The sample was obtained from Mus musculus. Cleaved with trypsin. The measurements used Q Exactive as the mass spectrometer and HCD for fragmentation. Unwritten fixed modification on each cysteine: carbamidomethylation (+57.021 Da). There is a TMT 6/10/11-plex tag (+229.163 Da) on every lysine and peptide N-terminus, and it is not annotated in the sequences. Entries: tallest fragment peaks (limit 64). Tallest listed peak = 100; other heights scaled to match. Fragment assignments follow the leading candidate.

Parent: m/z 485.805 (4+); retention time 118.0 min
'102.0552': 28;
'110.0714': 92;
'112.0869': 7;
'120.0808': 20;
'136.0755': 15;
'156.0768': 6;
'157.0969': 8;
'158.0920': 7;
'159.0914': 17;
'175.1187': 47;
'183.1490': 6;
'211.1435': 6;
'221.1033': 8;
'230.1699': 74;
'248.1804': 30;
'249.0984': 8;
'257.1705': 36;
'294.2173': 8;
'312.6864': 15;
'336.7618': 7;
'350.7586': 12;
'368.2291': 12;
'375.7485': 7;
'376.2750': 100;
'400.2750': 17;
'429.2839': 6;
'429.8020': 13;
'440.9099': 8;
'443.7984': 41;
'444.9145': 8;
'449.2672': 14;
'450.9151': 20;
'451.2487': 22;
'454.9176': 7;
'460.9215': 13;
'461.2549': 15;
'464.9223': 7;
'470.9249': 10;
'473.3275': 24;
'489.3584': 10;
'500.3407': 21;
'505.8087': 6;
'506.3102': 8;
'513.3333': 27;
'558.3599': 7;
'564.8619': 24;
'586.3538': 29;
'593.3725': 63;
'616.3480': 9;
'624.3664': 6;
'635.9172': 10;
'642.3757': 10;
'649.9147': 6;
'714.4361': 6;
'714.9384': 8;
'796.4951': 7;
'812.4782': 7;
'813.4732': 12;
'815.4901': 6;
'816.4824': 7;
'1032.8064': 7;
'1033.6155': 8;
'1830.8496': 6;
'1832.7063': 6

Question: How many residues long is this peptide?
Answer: 10 residues long.

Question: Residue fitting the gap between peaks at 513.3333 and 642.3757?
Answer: The step is 129.0424; glutamate (E) has residue mass 129.0426 and matches it.

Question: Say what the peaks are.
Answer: 376.2750 [y1], 513.3333 [y2], 257.1705 [y2²⁺], 642.3757 [y3], 812.4782 [y5], 294.2173 [b1²⁺], 350.7586 [b2²⁺], 443.7984 [b3²⁺], 500.3407 [b4²⁺], 564.8619 [b5²⁺], 593.3725 [b6²⁺], 649.9147 [b7²⁺], 714.4361 [b8²⁺], 624.3664 [y3-H2O], 312.6864 [y3-H2O²⁺], 102.0552 [imm. E], 110.0714 [imm. H], 159.0914 [imm. W], 230.1699 [intact tag], 714.9384 [b8²⁺ isotope]

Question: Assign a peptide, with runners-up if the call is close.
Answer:
1. KLWIEGIEHK - high

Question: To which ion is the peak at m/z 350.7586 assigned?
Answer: The ion b2²⁺ gives the peak at m/z 350.7586; it corresponds to the first 2 residues (KL), charge 2+.

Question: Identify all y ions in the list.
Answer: y1, y2, y3 and y5.

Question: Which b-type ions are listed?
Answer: b1, b2, b3, b4, b5, b6, b7 and b8.